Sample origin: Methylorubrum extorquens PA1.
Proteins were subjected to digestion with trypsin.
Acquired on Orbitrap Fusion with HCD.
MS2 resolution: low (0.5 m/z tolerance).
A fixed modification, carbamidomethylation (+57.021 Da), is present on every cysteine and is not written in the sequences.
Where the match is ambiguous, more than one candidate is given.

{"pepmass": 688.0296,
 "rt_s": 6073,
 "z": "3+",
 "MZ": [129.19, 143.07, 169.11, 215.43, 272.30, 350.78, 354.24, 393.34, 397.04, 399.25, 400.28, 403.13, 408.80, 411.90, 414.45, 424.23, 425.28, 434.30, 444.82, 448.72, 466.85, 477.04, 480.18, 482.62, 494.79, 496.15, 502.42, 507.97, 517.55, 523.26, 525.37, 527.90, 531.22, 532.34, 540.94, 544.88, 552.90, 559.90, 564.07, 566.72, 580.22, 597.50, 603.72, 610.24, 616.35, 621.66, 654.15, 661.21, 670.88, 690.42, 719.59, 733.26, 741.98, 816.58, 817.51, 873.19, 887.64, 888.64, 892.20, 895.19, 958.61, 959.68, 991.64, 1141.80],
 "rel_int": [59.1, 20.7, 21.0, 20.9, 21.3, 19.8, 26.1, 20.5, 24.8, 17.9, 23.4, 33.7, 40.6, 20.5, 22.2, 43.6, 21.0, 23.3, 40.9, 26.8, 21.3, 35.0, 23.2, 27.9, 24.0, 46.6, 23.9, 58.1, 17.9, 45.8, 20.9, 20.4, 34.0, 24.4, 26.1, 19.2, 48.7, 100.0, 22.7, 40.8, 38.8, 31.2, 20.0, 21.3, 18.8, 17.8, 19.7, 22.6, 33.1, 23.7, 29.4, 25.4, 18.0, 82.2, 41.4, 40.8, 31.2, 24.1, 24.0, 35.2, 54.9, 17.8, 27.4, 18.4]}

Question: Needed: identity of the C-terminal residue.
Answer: Lysine, K.

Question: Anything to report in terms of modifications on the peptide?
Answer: No, none.

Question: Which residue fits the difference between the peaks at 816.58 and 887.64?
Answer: The gap is 71.06, which matches alanine (A), residue mass 71.04.

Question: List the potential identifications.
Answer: KTGFWLEELAAPYYVFK (very strong)

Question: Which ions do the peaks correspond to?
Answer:
y3 393.34
y5 719.59
y6 816.58
y6^2 408.80
y7 887.64
y8^2 480.18
b4 434.30
b8 991.64
b8^2 496.15
b9^2 552.90
y1-H2O 129.19
y8 or b16^2 958.61
y6+i 817.51

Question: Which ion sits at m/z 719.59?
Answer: The peak at m/z 719.59 is the ion y5, which here means the last 5 residues (YYVFK), charge 1+.

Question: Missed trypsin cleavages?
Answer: 1 skipped, after K1.

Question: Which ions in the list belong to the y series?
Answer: y3, y5, y6, y7 and y8.

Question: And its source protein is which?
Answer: Type 1 glutamine amidotransferase domain-containing protein (KEC54_25190, A0AAX3WDL7), residues 19 to 35; the same sequence is also encoded elsewhere (other genes: 2).